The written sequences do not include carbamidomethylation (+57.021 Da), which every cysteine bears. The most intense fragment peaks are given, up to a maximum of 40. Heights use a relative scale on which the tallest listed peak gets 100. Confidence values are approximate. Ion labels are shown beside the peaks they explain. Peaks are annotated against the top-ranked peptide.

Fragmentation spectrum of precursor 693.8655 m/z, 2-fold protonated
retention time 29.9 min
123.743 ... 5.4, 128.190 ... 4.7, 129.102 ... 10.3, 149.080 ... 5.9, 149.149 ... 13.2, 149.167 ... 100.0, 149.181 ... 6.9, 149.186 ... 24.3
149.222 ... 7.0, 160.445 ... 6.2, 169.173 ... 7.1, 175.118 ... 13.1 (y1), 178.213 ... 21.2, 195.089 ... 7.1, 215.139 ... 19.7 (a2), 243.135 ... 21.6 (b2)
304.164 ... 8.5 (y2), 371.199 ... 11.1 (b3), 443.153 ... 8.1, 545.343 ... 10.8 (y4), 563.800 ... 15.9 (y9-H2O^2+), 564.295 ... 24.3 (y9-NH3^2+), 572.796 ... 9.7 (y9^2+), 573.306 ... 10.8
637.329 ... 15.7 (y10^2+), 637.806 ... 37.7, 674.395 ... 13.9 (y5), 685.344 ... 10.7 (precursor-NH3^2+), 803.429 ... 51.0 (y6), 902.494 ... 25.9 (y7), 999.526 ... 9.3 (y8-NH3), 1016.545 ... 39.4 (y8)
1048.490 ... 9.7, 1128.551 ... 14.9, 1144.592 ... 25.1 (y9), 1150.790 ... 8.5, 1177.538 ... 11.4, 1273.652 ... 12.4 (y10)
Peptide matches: {"IEQNVEELKER": 0.99}
Monoisotopic mass: 1385.7151 Da
Share of listed intensity explained: 51%
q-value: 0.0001
Protein match: Apolipoprotein A-IV (APOA4, F7FQN6)
Location: 190-200
Protein's organism: Macaca mulatta
Neutral mass: 1385.716 Da
Order not fixed by the main ion series: L8-K9

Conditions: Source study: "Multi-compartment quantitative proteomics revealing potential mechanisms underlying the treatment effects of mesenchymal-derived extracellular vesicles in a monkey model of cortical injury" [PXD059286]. Species of origin: Macaca mulatta. Recorded for this sample: material: depleted plasma; health: cortical injury of primary motor cortex; time: 14 days after injury (before second infusion). Cleavage enzyme: trypsin. Instrument = Orbitrap Fusion Lumos; fragmentation = HCD.